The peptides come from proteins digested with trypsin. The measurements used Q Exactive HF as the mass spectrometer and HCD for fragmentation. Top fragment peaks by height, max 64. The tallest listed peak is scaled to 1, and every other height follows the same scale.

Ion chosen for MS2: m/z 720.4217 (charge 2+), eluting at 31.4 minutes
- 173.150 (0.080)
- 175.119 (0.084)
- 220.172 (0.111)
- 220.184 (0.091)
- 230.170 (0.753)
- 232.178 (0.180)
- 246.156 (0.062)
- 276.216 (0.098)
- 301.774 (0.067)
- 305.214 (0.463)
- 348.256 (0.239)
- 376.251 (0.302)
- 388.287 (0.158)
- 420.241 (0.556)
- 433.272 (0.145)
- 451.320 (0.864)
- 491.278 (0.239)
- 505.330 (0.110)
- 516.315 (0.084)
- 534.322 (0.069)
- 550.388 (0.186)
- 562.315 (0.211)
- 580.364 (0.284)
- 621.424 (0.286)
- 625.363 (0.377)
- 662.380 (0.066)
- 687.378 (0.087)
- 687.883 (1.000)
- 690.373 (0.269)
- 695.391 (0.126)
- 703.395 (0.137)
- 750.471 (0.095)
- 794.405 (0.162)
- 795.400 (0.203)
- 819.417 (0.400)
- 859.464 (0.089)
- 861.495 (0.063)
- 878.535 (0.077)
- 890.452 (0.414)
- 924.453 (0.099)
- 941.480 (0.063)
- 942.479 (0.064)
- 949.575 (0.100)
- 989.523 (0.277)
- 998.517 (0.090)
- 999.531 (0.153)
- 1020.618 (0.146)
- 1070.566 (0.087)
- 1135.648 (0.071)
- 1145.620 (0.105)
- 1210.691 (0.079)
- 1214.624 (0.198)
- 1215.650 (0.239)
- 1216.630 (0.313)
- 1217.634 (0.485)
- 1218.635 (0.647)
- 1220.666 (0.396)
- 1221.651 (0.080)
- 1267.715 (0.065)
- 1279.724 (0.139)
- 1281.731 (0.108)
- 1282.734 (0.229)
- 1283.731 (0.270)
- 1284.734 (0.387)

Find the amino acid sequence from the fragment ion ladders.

The precursor has m/z 720.4217 and charge 2+, which gives a neutral mass of 1438.829 Da.

The y ladder begins at 19.018 (water plus a proton) and is read from the C-terminus:
y1 451.320: +432.302 = K(+304.21)
y2 550.388: +99.068 = V
y3 621.424: +71.036 = A
y4 750.471: +129.047 = E
How far from the last y ion to MH+? 689.37 = a stretch that the mass alone does not identify

b ions: N-terminus first, starting mass one proton (1.007):
b1 420.241: +419.234 = D with the terminal +304.21
b2 491.278: +71.037 = A
b3 562.315: +71.037 = A
b4 690.373: +128.058 = Q
b5 819.417: +129.044 = E
b6 890.452: +71.035 = A
b7 989.523: +99.071 = V
From the last b ion to the whole peptide (MH+, less water): 432.30 = K(+304.21)

Match = (+304.21)-DAAQEAVK(+304.21), mass (calc.) = 1438.828 Da.

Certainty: confident
Ion assignments:
305.214,tag ion
420.241,b1
451.320,y1
491.278,b2
534.322,a3
550.388,y2
562.315,b3
621.424,y3
662.380,a4
690.373,b4
750.471,y4
819.417,b5
861.495,y5-NH3
890.452,b6
989.523,b7